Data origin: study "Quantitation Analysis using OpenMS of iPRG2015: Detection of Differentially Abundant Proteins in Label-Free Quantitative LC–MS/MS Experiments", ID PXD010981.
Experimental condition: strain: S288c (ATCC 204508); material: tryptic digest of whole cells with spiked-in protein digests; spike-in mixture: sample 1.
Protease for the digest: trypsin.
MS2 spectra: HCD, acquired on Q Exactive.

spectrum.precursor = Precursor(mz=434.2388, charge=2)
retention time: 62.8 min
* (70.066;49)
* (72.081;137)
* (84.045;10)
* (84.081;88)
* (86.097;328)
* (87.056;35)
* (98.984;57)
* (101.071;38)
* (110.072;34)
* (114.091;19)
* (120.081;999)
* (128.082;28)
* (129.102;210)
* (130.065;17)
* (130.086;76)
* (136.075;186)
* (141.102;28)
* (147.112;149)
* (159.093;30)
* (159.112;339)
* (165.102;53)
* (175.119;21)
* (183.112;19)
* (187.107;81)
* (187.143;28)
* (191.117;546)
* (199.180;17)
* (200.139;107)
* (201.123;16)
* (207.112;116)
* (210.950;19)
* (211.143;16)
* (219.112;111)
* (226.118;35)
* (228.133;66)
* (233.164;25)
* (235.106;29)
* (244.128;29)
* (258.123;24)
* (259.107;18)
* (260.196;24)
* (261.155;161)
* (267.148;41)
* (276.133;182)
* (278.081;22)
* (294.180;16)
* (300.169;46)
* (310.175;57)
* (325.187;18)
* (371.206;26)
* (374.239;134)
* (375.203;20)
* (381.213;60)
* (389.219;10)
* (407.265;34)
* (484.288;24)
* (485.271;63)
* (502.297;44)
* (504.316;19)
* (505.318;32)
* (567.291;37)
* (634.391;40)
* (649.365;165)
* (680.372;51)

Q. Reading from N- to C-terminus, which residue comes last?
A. K (lysine).

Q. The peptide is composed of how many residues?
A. Length: 7 residues.

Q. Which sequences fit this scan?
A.
1. AFFQLNK | 99%

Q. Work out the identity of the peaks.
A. imm Q-NH3 at 84.045, imm K-NH3 at 84.081, imm L/I at 86.097, imm N at 87.056, imm Q at 101.071, imm F at 120.081, y1-H2O at 129.102, y1-NH3 at 130.086, y1 at 147.112, a2 at 191.117, internal-LN-CO at 200.139, b2 at 219.112, internal-LN at 228.133, y2-NH3 at 244.128, y2 at 261.155, internal-FQ at 276.133, y5(2+) at 325.187, y3 at 374.239, internal-FQL at 389.219, y4-H2O at 484.288, y4-NH3 at 485.271, y4 at 502.297, y5 at 649.365

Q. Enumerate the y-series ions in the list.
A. y1, y2, y3, y4 and y5.